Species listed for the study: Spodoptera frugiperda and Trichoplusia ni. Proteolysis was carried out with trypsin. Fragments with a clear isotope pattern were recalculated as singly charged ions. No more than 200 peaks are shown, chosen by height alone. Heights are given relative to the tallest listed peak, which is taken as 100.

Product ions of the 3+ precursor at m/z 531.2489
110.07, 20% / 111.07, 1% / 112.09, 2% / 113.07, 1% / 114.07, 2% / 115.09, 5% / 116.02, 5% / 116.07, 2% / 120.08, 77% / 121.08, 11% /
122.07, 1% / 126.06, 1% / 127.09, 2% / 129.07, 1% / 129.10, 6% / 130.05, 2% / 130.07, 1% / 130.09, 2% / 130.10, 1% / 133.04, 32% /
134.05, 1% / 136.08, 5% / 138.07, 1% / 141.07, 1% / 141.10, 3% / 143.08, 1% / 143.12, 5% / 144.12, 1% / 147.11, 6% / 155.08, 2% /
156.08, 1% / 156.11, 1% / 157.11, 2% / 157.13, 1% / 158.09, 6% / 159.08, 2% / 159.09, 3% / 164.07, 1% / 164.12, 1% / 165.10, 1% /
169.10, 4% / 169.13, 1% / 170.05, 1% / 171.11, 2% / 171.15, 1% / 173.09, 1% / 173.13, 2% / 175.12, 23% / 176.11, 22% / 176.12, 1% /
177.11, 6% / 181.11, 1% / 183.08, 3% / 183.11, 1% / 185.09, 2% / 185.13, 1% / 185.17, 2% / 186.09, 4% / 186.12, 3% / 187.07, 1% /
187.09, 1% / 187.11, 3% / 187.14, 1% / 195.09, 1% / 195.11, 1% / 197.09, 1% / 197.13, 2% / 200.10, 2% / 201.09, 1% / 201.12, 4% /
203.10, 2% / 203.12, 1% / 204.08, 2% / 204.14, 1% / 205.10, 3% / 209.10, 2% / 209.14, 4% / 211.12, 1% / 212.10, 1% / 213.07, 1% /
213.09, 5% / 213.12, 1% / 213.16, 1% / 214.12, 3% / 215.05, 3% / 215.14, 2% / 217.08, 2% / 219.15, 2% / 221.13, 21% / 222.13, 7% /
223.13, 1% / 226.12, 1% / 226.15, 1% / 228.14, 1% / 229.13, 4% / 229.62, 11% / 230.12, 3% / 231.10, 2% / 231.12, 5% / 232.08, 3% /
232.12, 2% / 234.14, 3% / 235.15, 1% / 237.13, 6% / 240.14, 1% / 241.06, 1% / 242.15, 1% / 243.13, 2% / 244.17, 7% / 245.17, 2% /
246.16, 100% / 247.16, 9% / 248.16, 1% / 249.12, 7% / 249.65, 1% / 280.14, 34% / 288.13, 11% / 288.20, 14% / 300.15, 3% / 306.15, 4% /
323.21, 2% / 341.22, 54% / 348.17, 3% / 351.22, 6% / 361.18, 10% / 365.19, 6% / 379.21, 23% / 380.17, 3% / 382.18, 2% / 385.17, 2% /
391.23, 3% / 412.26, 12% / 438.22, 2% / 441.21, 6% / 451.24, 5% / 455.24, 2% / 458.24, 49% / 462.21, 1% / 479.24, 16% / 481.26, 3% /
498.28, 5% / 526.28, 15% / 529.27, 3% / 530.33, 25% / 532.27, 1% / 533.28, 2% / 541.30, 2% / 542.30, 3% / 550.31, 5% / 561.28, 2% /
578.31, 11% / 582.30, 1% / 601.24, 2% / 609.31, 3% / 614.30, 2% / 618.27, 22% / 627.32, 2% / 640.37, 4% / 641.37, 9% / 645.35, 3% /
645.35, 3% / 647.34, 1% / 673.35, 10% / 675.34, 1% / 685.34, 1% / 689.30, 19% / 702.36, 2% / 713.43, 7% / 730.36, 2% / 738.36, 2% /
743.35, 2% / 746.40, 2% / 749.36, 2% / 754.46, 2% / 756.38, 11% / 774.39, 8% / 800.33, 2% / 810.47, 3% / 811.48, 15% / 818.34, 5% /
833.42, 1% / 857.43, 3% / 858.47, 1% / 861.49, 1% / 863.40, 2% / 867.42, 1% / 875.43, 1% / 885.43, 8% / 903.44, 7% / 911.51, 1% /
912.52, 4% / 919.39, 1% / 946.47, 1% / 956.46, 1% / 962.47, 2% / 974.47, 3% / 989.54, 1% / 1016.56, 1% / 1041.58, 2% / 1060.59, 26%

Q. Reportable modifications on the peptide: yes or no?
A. Yes, this peptide has carbamidomethylation on C10.

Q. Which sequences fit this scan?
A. AAHVFFTEAC(+57.02)PDAR
How sure: confident, 99%
Competing matches: n/a

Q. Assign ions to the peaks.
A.
y1 +R	175.12
y2 +A	246.16
y3 +D	361.18
y4 +P	458.24
y4++	229.62
y5 +C(+57.02)	618.27
y6 +A	689.30
y7 +E	818.34
y8 +T	919.39
b2 +AA	143.08
b3 +H	280.14
b4 +V	379.21
b5 +F	526.28
b6 +F	673.35
b7 +T	774.39
b8 +E	903.44
b9 +A	974.47
y1-H2O	157.11
y1-NH3	158.09
y2-H2O	228.14
y4-NH3	441.21
y5-NH3	601.24
y7-H2O	800.33
b7-H2O	756.38
b8-H2O	885.43
b9-H2O	956.46
a2	115.09
a4	351.22
a5	498.28
a6	645.35
a7	746.40
internal EA-CO	173.09
internal AH-CO	181.11
internal EA-H2O	183.08
internal PD-CO	185.09
internal EA	201.09
internal TE-CO	203.10
internal AC(+57.02)-CO	204.08
internal AH	209.10
internal HV-CO	209.14
internal PD	213.09
internal FT-CO	221.13
internal TE	231.10
internal AC(+57.02)	232.08
internal HV	237.13
internal FT	249.12
internal AHVF	455.24
imm. H	110.07
imm. R-NH3	112.09
imm. F	120.08
imm. C(cam)	133.04
imm. H M+1	111.07
imm. F M+1	121.08
imm. C(cam) M+1	134.05
y1 M+1	176.12
internal FT-CO M+1	222.13
internal FT-CO M+2	223.13
y4++ M+1	230.12
y2 M+1	247.16
y2 M+2	248.16

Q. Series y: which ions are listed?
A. y1, y2, y3, y4, y5, y6, y7 and y8.

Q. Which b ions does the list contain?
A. b2, b3, b4, b5, b6, b7, b8 and b9.

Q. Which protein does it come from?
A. Protein ROP isoform X1 (LOC118262527, A0A2H1WPV4, Spodoptera frugiperda), residues 101 to 114.